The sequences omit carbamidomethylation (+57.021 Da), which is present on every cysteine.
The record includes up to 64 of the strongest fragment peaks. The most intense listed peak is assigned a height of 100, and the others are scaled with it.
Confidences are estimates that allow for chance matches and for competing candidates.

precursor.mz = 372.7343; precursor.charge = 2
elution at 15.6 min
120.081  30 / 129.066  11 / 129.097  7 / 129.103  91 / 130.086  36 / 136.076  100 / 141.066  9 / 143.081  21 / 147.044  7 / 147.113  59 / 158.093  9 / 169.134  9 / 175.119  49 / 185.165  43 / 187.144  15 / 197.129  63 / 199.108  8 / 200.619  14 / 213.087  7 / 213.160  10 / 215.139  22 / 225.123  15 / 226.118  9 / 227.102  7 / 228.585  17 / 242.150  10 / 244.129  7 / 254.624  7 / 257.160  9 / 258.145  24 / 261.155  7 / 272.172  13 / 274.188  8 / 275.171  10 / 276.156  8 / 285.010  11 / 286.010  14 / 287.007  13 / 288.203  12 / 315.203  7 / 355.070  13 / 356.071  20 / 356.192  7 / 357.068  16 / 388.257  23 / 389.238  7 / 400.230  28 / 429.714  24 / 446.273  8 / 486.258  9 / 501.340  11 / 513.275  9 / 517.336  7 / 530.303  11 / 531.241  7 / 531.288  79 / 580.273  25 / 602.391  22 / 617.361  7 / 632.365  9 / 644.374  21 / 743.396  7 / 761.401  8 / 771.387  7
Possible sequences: {"AATIIQK": "secure, 99%"}
Calculated mass: 743.4541 Da | Precursor error: -0.1 ppm | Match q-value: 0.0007 | Protein: Unconventional myosin-Va (MYO5A, Q9Y4I1) | Observed mass: 743.454 Da | Stretches of unproven order: none
Peaks accounted for: 147.113 -> y1, 275.171 -> y2, 388.257 -> y3, 501.340 -> y4, 602.391 -> y5, 143.081 -> b2, 244.129 -> b3, 129.103 -> y1-H2O, 130.086 -> y1-NH3, 257.160 -> y2-H2O, 258.145 -> y2-NH3, 226.118 -> b3-H2O

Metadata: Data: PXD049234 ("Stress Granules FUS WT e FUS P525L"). Organism of origin: Homo sapiens. The sample: material: stress granule immunoprecipitate; genotype: FUS wild type; treatment: anti-GFP pull-down (GFP-G3BP1); stress: sodium arsenite 0.5 mM. The sample was digested using trypsin. The instrument in this experiment was Orbitrap Exploris 480; ions were fragmented by HCD.